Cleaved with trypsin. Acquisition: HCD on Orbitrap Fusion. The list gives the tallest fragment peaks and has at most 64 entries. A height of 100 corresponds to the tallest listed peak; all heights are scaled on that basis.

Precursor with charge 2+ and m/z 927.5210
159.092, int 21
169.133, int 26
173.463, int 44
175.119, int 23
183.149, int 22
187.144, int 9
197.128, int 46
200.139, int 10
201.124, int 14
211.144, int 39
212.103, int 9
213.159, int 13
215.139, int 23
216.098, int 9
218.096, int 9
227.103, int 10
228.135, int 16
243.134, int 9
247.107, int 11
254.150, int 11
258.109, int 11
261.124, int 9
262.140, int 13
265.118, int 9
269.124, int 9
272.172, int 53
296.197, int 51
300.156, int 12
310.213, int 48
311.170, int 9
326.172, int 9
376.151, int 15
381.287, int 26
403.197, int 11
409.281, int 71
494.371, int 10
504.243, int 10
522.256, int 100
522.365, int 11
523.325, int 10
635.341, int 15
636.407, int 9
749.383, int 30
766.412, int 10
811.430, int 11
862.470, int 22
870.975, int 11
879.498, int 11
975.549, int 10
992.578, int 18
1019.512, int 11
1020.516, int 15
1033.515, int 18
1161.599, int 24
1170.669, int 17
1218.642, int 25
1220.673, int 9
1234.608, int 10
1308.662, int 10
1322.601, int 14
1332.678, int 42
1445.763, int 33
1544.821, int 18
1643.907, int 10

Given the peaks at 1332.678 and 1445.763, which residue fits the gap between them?
Measured gap 113.085 versus residue mass 113.084: a match to leucine or isoleucine (L/I).

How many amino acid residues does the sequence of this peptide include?
Number of residues: 17.

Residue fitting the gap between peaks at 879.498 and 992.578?
The gap equals 113.080 and corresponds to leucine or isoleucine (L/I), which has a residue mass of 113.084.

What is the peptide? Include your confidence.
IPVVLNGGEIVNLPYEK - almost certain

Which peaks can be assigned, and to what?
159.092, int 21 [?]
169.133, int 26 [?]
173.463, int 44 [?]
175.119, int 23 [?]
183.149, int 22 [a2]
187.144, int 9 [?]
197.128, int 46 [?]
200.139, int 10 [?]
201.124, int 14 [?]
211.144, int 39 [b2]
212.103, int 9 [?]
213.159, int 13 [?]
215.139, int 23 [?]
216.098, int 9 [?]
218.096, int 9 [?]
227.103, int 10 [?]
228.135, int 16 [?]
243.134, int 9 [?]
247.107, int 11 [?]
254.150, int 11 [?]
258.109, int 11 [?]
261.124, int 9 [?]
262.140, int 13 [?]
265.118, int 9 [?]
269.124, int 9 [?]
272.172, int 53 [?]
296.197, int 51 [internal PVV]
300.156, int 12 [internal GEI]
310.213, int 48 [b3]
311.170, int 9 [?]
326.172, int 9 [?]
376.151, int 15 [?]
381.287, int 26 [a4]
403.197, int 11 [?]
409.281, int 71 [b4]
494.371, int 10 [a5]
504.243, int 10 [?]
522.256, int 100 [?]
522.365, int 11 [b5]
523.325, int 10 [internal PVVLN]
635.341, int 15 [?]
636.407, int 9 [b6]
749.383, int 30 [?]
766.412, int 10 [?]
811.430, int 11 [?]
862.470, int 22 [y7]
870.975, int 11 [y16²⁺]
879.498, int 11 [b9]
975.549, int 10 [y8]
992.578, int 18 [b10]
1019.512, int 11 [?]
1020.516, int 15 [?]
1033.515, int 18 [?]
1161.599, int 24 [?]
1170.669, int 17 [?]
1218.642, int 25 [y11]
1220.673, int 9 [?]
1234.608, int 10 [?]
1308.662, int 10 [?]
1322.601, int 14 [?]
1332.678, int 42 [y12]
1445.763, int 33 [y13]
1544.821, int 18 [y14]
1643.907, int 10 [y15]

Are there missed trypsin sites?
No site was missed.

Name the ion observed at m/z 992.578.
The peak at m/z 992.578 belongs to b10, i.e. the first 10 residues (IPVVLNGGEI), charge 1+.